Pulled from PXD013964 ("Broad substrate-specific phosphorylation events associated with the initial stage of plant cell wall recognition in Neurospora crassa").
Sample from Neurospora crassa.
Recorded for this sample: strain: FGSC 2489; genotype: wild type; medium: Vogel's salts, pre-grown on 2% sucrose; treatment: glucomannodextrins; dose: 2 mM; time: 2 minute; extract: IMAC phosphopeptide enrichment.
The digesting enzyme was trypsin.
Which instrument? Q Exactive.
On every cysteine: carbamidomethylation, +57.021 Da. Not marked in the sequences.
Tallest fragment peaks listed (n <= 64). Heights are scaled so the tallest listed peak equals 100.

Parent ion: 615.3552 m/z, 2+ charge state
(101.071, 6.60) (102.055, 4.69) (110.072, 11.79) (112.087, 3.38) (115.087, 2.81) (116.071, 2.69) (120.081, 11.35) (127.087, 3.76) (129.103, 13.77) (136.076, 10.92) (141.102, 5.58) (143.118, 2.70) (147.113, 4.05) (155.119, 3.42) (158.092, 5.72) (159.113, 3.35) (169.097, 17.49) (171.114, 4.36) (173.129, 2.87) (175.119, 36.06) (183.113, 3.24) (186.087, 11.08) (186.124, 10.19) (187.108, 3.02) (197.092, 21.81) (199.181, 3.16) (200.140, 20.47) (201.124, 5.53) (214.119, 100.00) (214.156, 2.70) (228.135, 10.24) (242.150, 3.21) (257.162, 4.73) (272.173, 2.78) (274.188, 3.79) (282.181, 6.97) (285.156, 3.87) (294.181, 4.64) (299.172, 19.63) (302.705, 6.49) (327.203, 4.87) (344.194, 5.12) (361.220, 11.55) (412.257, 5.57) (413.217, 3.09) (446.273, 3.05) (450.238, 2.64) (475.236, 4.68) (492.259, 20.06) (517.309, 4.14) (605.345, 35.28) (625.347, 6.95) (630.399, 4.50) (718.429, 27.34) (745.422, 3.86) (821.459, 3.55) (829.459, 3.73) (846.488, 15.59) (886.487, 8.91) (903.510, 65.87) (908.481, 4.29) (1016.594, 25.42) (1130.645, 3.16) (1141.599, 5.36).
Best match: VNIGQIIMSVR
Posterior probability: 99%
PTMs: none | Calculated monoisotopic mass: 1228.6962 Da | Precursor mass error: -0.3 ppm | Share of listed intensity explained: 78% | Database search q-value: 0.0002 | From protein: 60S ribosomal protein L10 (NCU08964, Q7S7F0) | Protein positions: 129-139 | Order not fixed by the main ion series: none
Peak labels: 101.071 Imm-Q, 112.087 Imm-R-NH3, 143.118 internal-IG-CO, 158.092 y1-NH3, 159.113 internal-SV-CO, 169.097 internal-SV-H2O, 171.114 internal-IG, 175.119 y1, 186.087 internal-GQ, 186.124 a2, 187.108 internal-SV, 197.092 b2-NH3, 200.140 internal-NI-CO, 214.119 b2, 214.156 internal-QI-CO, 228.135 internal-NI, 242.150 internal-QI, 257.162 y2-NH3, 274.188 y2, 285.156 internal-NIG, 299.172 internal-IGQ, 327.203 b3, 344.194 y3-NH3, 361.220 y3, 412.257 internal-IGQI, 413.217 internal-NIGQ, 475.236 y4-NH3, 492.259 y4, 605.345 y5, 718.429 y6, 829.459 y7-NH3, 846.488 y7, 886.487 y8-NH3, 903.510 y8, 1016.594 y9, 1130.645 y10